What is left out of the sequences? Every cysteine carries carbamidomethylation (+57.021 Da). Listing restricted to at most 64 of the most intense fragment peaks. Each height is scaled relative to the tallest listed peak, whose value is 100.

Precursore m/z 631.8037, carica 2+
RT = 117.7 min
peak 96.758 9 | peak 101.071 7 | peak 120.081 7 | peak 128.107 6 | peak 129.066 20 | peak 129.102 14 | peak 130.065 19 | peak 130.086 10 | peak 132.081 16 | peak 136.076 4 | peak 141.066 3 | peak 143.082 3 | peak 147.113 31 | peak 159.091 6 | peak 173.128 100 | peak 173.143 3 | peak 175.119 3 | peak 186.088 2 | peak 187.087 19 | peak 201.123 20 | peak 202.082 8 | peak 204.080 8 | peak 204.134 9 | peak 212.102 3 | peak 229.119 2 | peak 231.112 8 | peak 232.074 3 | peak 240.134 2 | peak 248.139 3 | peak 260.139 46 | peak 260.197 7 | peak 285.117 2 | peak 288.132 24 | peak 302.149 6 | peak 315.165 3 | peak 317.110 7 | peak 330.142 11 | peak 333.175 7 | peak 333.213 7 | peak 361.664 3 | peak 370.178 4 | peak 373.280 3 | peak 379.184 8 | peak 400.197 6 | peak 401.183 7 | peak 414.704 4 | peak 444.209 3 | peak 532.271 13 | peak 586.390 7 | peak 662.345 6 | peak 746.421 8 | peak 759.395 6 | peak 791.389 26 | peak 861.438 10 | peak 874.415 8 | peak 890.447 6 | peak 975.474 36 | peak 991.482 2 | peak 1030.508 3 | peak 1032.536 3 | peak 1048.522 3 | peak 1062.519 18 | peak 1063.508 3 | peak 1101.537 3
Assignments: 147.113 y1 +K, 204.134 y2 +G, 333.175 y3 +E, 532.271 y5 +AQ, 759.395 y7 +NI, 874.415 y8 +D, 975.474 y9 +T, 288.132 b2 +TW, 129.102 y1-H2O, 130.086 y1-NH3, 315.165 y3-H2O, 444.209 y4-NH3, 260.139 a2, 101.071 immonium Q, 159.091 immonium W
Match: TWTDNIAQEGK
ID confidence: very high, 99%
Modifications: none | Elemental formula: C54H83N15O20 | Theoretical neutral mass: 1261.5939 Da | Share of listed intensity explained: 33% | Bond coverage: 7 of 10 | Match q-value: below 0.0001 | Protein: SCP domain-containing protein (TRIADDRAFT_63799, B3RTD2) | Measured neutral mass: 1261.593 Da | Order not shown by the fragments: T1-W2, N5-I6, A7-Q8
Probably mixed in: SISNDCGGVIIK (2+, m/z 631.83): 201.123 b2, 260.197 y2, 373.280 y3, 586.390 y6, 746.421 y7, 1062.519 y10

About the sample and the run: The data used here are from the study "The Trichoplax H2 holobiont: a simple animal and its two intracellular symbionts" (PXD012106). The biological source of the sample is Trichoplax sp. H2. Conditions of this sample: material: whole animals. Digest: trypsin. Spectra were recorded on Q Exactive using HCD fragmentation.